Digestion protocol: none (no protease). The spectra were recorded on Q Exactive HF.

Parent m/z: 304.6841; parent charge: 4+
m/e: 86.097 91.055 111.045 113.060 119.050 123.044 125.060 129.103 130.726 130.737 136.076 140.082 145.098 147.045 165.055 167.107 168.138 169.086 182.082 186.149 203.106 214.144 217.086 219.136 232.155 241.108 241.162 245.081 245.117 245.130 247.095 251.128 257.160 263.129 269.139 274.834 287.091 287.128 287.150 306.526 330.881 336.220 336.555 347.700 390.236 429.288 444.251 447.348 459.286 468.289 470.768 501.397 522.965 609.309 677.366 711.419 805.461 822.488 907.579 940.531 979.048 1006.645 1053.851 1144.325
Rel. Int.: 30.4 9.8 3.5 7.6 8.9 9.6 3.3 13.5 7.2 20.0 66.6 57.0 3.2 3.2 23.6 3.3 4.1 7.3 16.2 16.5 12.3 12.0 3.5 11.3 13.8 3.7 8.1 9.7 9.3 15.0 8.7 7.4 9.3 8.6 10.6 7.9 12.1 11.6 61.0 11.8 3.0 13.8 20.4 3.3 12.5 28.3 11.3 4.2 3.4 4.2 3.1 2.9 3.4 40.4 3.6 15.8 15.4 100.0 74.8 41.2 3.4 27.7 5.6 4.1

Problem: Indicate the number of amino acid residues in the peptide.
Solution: 9 residues.

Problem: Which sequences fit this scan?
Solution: RMRHLKIVY
How sure: 99%
Next best: none in contention

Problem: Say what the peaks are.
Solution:
mz,ion
822.488,b6+
136.076,immonium Y
86.097,immonium L/I
182.082,y1+
805.461,b6-NH3+
444.251,b3+
274.834,b6+++
468.289,b7++
677.366,b5-NH3+
459.286,b7-H2O++
347.700,b5++

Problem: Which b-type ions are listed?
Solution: b3, b5, b6 and b7.

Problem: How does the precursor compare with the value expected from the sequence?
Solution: The mass error is +0.2 ppm, as the calculated m/z is 304.6840.

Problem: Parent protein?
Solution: Large ribosomal subunit protein eL37 (RPL37, P61927), residues 63 to 71.